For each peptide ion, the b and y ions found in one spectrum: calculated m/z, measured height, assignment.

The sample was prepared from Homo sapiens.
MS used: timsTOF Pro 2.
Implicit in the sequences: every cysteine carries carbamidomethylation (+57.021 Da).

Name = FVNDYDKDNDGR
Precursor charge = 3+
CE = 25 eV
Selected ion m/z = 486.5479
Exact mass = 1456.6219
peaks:
232.140 [13%] "y2"; 247.144 [14%] "b2"; 347.167 [12%] "y3"; 410.183 [1%] "y7++"; 461.210 [10%] "y4"; 476.214 [3%] "b4"
491.715 [11%] "y8++"; 549.228 [16%] "y9++"; 576.237 [8%] "y5"; 606.250 [100%] "y10++"; 613.752 [7%] "b10++"; 639.277 [5%] "b5"
655.784 [40%] "y11++"; 704.332 [7%] "y6"; 819.359 [15%] "y7"; 982.422 [4%] "y8"; 1097.449 [5%] "y9"; 1211.492 [2%] "y10"

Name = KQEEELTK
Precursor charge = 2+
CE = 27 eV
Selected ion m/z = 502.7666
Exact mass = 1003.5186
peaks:
248.160 [73%] "y2"; 361.245 [74%] "y3"; 386.203 [32%] "b3"; 490.287 [41%] "y4"; 515.246 [69%] "b4"; 619.330 [50%] "y5"
644.289 [36%] "b5"; 748.372 [98%] "y6"; 757.373 [100%] "b6"; 858.420 [31%] "b7"; 876.431 [98%] "y7"

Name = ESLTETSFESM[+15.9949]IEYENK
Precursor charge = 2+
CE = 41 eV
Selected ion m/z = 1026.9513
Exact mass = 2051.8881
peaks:
553.262 [100%] "y4"; 661.304 [25%] "b6"; 682.304 [32%] "y5"; 748.336 [25%] "b7"; 942.424 [11%] "y7"; 1024.447 [69%] "b9"
1029.456 [24%] "y8"; 1158.498 [21%] "y9"; 1305.567 [10%] "y10"

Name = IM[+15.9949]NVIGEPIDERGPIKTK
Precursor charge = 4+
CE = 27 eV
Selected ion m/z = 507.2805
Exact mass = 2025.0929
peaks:
375.170 [87%] "b3"; 464.782 [96%] "y8++"; 474.238 [33%] "b4"; 522.296 [41%] "y9++"; 578.838 [43%] "y10++"; 587.322 [74%] "b5"
627.364 [55%] "y11++"; 644.344 [45%] "b6"; 720.396 [100%] "y13++"; 773.386 [53%] "b7"; 799.515 [53%] "y7"; 1043.584 [47%] "y9"

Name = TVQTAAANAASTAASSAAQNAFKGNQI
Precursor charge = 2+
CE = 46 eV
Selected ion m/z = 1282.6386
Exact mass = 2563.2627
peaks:
559.320 [62%] "y5"; 706.388 [73%] "y6"; 828.421 [53%] "b9"; 891.468 [100%] "y8"; 899.458 [57%] "b10"; 1335.665 [43%] "y13"